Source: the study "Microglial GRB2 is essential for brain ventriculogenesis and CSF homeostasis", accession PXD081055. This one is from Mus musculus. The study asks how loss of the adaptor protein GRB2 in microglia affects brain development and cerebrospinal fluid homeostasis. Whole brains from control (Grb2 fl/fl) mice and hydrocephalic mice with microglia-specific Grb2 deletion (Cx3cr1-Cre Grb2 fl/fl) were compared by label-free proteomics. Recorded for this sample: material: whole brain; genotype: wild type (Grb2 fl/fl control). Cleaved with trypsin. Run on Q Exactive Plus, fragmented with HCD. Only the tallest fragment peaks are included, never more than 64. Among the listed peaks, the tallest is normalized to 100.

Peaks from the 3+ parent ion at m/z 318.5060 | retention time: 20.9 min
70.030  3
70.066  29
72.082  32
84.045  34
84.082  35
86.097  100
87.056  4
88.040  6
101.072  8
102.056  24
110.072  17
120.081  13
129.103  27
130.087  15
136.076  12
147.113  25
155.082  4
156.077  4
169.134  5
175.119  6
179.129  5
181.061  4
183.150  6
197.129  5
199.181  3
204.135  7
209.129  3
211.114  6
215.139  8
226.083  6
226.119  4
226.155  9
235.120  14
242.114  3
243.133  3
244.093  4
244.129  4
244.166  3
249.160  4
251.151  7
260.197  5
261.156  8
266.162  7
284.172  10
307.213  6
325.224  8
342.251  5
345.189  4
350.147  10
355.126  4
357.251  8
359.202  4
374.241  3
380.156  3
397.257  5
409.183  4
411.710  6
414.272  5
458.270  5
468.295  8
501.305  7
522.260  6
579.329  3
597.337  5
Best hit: LENEALHK
Probability correct: 0.99
Also possible: none in contention
PTMs: none
Monoisotopic mass: 952.4978 Da
Share of listed intensity explained: 52%
Cleavages seen: 6 of 7
Source protein: Shootin-1 (Shtn1, Q8K2Q9)
Species: Mus musculus
Order taken from the database: L1-E2
Annotated peaks:
84.045	imm. E-H2O
84.082	imm. K-NH3
86.097	imm. L/I
87.056	imm. N
102.056	imm. E
110.072	imm. H
129.103	y1-H2O
130.087	y1-NH3
147.113	y1
215.139	a2
243.133	b2
266.162	y2-H2O
284.172	y2
397.257	y3
411.710	y7-H2O++
468.295	y4
579.329	y5-H2O
597.337	y5